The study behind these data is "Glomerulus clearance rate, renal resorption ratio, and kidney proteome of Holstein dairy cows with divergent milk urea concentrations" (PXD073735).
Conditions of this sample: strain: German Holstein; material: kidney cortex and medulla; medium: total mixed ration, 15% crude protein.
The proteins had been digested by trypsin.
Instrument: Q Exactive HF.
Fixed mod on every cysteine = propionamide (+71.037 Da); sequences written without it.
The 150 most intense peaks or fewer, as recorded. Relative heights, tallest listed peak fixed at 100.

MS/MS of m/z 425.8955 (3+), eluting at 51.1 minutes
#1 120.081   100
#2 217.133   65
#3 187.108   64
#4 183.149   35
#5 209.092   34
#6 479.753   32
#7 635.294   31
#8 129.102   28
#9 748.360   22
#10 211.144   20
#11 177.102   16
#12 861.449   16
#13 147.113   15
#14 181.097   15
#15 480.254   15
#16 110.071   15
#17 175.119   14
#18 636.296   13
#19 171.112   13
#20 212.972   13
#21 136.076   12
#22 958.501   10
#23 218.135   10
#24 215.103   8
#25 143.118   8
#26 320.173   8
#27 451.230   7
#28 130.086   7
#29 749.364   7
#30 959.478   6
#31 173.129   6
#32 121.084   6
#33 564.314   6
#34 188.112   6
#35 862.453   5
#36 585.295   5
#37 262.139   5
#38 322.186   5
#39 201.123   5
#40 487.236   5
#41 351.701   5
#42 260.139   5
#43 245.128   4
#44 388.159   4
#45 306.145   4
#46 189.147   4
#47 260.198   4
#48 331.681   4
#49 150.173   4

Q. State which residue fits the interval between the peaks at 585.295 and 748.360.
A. That is a gap of 163.065, so it matches tyrosine (Y) (residue mass 163.063).

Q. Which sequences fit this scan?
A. LGFPLYSHVDK [99%]

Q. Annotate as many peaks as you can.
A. Imm-F = 120.081, y8^2 = 479.753, y1-H2O = 129.102, y6 = 748.360, y7 = 861.449, y1 = 147.113, y4-H2O = 480.254, Imm-H = 110.071, b2 = 171.112, Imm-Y = 136.076, y8 = 958.501, a2 = 143.118, y8^3 = 320.173, y1-NH3 = 130.086, y6 iso1 = 749.364, Imm-F iso1 = 121.084, y7 iso1 = 862.453, y5 = 585.295, y2 = 262.139, internal YSH = 388.159